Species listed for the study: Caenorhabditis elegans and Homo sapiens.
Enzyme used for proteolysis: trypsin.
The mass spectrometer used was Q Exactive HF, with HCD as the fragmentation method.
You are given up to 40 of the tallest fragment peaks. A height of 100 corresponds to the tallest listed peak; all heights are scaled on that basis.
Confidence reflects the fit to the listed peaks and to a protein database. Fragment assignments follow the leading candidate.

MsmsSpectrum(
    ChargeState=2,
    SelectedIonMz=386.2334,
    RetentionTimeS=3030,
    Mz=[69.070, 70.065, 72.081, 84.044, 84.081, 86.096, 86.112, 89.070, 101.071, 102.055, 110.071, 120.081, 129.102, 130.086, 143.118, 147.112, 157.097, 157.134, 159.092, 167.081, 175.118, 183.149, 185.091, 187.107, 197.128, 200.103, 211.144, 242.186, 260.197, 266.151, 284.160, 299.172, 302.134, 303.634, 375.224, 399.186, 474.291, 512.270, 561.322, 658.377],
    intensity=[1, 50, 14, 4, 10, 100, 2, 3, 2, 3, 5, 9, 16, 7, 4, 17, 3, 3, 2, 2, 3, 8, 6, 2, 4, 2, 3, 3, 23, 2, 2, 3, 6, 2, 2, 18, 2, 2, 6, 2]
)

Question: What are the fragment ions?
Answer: y1 at 147.112, y2 at 260.197, y3 at 375.224, y4 at 474.291, y5 at 561.322, y6 at 658.377, b2 at 211.144, b5 at 512.270, y1-H2O at 129.102, y1-NH3 at 130.086, y2-H2O at 242.186, a2 at 183.149, int PS-CO at 157.097, int PS-H2O at 167.081, int PS at 185.091, int SV at 187.107, int PSV-H2O at 266.151, int PSV at 284.160, int SVD at 302.134, int PSVD at 399.186, imm. P at 70.065, imm. V at 72.081, imm. K-NH3 at 84.081, imm. L/I at 86.096

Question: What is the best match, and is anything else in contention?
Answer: LPSVDLK [almost certain, 99%]